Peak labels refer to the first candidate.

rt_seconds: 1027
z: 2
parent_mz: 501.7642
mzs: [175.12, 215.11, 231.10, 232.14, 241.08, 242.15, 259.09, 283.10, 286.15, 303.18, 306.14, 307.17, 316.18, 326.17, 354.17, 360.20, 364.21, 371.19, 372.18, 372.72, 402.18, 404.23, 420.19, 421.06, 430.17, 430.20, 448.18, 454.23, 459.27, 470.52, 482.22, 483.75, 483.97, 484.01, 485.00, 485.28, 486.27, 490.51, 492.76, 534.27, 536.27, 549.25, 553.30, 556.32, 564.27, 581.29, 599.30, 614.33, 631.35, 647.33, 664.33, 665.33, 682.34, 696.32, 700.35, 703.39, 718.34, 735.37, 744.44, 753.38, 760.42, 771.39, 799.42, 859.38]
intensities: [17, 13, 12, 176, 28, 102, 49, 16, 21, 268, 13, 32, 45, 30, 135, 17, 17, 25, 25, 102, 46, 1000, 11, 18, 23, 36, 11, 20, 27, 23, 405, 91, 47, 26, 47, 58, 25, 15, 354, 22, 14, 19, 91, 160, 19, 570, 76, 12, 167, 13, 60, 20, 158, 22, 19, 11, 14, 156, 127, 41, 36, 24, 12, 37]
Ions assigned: y1 (175.12); y2-NH3 (215.11); a2 (231.10); y2 (232.14); b2-H2O (241.08); LQ internal (242.15); b2 (259.09); y3-NH3 (286.15); y3 (303.18); y6-H2O++ (307.17); y6++ (316.18); b3-H2O (354.17); y7-NH3++ (364.21); ELQ internal (371.19); b3 (372.18); y7++ (372.72); y4 (404.23); b4-H2O (482.22); y5-H2O (485.28); y5-NH3 (486.27); precursor-H2O++ (492.76); b5-H2O (581.29); b5 (599.30); y6-NH3 (614.33); y6 (631.35); b6-H2O (682.34); b6 (700.35); y7 (744.44); b7-H2O (753.38); b7 (771.39)
Possible sequences:
1) EELQVTAGR (prob. 99%)
Precursor error: -0.3 ppm
Share of listed intensity explained: 77%
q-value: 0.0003
Protein: Keratin, type II cytoskeletal 6A (KRT6A, P02538)
Species: Homo sapiens
Peptide ends: one end was not made by the enzyme

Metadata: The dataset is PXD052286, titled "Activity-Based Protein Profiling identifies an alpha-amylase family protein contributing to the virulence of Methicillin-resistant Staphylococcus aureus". Source organism: Staphylococcus aureus. Conditions of this sample: strain: USA300 JE2; material: cells; medium: tryptic soy agar with 100 mM MgCl2; time: 24 h growth; extract: streptavidin enrichment of probe-labelled proteins. Proteolysis: trypsin. Spectra from LTQ Orbitrap, fragmentation method CID.